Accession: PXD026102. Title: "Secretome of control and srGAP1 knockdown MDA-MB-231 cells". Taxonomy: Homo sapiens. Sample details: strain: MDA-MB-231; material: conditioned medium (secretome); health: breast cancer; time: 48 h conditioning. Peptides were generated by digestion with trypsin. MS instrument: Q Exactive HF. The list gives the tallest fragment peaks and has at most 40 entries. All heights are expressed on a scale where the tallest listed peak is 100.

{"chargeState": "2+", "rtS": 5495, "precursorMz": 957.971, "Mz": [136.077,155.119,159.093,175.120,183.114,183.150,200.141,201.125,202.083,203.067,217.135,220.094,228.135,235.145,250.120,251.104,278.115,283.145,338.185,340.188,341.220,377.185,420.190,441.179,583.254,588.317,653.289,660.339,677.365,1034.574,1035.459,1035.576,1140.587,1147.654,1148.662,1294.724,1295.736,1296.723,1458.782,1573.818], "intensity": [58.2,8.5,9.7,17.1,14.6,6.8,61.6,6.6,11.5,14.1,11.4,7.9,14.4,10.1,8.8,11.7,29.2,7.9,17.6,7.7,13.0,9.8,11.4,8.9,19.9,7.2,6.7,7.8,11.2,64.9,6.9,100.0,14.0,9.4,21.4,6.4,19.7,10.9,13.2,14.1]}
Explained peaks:
ion	m/z
immonium Y	136.08
b4	583.25
y2-NH3	203.07
y2-H2O	202.08
b3	420.19
immonium W	159.09
y2	220.09
Peptide call: (carb)-VYNYVDWIKDTIAANS, probability 40%